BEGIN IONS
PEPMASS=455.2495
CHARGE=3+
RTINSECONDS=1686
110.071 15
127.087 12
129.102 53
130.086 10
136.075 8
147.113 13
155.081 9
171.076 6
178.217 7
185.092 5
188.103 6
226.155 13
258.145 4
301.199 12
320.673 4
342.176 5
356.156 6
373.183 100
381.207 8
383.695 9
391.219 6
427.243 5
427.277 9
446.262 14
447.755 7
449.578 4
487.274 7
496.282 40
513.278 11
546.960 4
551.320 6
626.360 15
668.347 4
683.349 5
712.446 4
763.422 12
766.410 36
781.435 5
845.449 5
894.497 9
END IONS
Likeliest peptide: RTDPKSQYLQK - 0.99
Chemical formula: C59H98N18O19 | Mass error: +0.8 ppm | Source protein: Cytochrome P450 4X1 (CYP4X1, Q8N118) | Residues whose order the peaks leave open: R1-D3, S6-Q7, Y8-Q10
Fragment matches: 147.11 [y1]; 551.32 [y4]; 766.41 [y6]; 894.50 [y7]; 447.76 [y7 2+]; 496.28 [y8 2+]; 373.18 [b3]; 129.10 [y1-H2O]; 130.09 [y1-NH3]; 258.15 [y2-NH3]; 487.27 [y8-H2O 2+]; 356.16 [b3-NH3]; 449.58 [p-NH3 3+]; 226.16 [internal PK]; 136.08 [imm. Y]

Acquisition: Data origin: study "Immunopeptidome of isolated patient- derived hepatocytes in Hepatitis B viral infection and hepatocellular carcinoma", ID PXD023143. The biological material was derived from Homo sapiens. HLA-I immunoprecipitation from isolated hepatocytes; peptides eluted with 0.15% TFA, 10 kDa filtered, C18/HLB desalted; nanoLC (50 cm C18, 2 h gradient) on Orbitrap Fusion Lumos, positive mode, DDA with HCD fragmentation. Experimental condition: extract: HLA-I bound peptides (immunoprecipitation). Digestion enzyme: none used. Spectra were recorded on Orbitrap Fusion Lumos using HCD fragmentation.